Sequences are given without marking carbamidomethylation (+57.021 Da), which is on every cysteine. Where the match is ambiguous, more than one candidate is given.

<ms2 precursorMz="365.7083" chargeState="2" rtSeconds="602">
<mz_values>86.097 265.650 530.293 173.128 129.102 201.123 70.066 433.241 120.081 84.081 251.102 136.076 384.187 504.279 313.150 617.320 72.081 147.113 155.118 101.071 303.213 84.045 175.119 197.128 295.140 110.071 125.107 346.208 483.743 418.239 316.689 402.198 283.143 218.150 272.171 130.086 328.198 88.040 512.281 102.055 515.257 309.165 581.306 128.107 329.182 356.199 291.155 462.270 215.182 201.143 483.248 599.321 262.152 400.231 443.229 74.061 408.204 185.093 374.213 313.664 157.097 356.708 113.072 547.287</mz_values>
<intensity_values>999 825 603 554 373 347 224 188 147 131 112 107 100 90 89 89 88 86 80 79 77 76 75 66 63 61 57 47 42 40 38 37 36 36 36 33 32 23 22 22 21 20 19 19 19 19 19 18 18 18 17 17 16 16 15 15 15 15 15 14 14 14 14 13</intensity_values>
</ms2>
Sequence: LSPSQAK
ID confidence: almost certain, 99%
PTMs: none
Molecular formula: C31H55N9O11
Error: -0.1 ppm
Explained intensity: 76%
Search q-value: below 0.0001
Species: Nasonia vitripennis
Measured neutral mass: 729.402 Da
Order not fixed by the main ion series: none
Ion assignments: {"70.07": "imm(P)", "84.05": "imm(Q-NH3)", "84.08": "imm(K-NH3)", "86.10": "imm(L/I)", "101.07": "imm(Q)", "129.10": "y1-H2O", "130.09": "y1-NH3", "147.11": "y1", "157.10": "SP-CO internal", "173.13": "a2", "185.09": "SP internal", "201.12": "b2", "218.15": "y2", "265.65": "y5++", "295.14": "PSQ-H2O internal", "309.17": "y6++", "313.15": "PSQ internal", "328.20": "y3-H2O", "329.18": "y3-NH3", "346.21": "y3", "384.19": "PSQA internal", "433.24": "y4", "512.28": "y5-H2O", "530.29": "y5", "617.32": "y6"}

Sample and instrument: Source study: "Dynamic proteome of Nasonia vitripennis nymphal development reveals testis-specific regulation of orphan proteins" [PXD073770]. The sample was taken from Nasonia vitripennis. The sample was digested using trypsin. The measurements were made on Q Exactive HF.